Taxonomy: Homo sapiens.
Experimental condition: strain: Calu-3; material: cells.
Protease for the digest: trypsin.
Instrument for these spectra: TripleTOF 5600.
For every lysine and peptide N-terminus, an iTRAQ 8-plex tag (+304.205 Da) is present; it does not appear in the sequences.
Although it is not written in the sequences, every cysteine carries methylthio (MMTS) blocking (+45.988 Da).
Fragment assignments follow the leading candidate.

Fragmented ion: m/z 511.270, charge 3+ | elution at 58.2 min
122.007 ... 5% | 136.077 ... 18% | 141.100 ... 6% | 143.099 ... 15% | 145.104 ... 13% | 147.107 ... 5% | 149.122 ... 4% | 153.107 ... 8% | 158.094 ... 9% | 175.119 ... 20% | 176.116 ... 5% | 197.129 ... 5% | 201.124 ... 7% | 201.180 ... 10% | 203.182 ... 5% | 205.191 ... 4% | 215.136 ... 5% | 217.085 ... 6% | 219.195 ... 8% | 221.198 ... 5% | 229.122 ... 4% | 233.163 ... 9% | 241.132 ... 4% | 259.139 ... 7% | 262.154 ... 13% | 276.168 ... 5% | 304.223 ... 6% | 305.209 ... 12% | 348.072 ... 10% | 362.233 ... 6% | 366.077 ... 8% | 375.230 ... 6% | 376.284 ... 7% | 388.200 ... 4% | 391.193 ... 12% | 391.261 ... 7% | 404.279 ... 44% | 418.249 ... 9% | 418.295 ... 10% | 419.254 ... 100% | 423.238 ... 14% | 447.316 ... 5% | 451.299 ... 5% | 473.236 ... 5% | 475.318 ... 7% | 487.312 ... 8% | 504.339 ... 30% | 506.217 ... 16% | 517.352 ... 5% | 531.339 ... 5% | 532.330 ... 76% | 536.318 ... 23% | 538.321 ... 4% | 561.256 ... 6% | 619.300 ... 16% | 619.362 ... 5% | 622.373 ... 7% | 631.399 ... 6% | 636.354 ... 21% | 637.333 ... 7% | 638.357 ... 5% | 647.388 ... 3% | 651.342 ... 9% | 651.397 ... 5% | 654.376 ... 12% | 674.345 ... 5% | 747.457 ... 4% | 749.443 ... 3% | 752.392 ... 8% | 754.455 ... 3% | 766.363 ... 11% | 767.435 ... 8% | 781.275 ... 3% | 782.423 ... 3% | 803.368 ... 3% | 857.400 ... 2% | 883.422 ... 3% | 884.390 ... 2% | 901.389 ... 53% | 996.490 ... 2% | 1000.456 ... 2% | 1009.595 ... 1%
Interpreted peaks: y1-NH3 = 158.09 | y1 = 175.12 | y2-NH3 = 259.14 | y2 = 276.17 | tag ion = 305.21 | int CTD = 366.08 | a1 = 391.26 | b1 = 419.25 | y3 = 423.24 | a2 = 504.34 | b2 = 532.33 | y4 = 536.32 | b3 = 631.40 | y5 = 651.34 | y6 = 752.39 | y7 = 901.39 | b6 = 996.49 | y8 = 1000.46
Candidate peptides:
1. NLVCTDLFTR (near certain)
Bond coverage: 9 of 9; From protein: Probable ATP-dependent RNA helicase DDX6 (DDX6, P26196); Residues: 387-396; Observed mass: 1530.788 Da; Residues whose order the peaks leave open: none